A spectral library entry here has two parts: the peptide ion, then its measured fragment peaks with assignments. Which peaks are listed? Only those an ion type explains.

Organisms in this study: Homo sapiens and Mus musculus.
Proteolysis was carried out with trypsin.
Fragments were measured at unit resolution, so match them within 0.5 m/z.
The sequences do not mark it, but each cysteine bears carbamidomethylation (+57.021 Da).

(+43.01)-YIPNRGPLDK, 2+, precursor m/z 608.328
(179.06, 6) a1+
(207.14, 11) b1+
(320.29, 5) b2+
(449.01, 100) y8++
(505.54, 33) y9++
(529.58, 7) y5+
(878.65, 7) y8-H2O+
(896.60, 82) y8+
(897.62, 38) y8+ isotope
(954.62, 8) b8+
(1069.64, 20) b9+
(1070.66, 10) b9+ isotope
Certainty: fairly high, 85%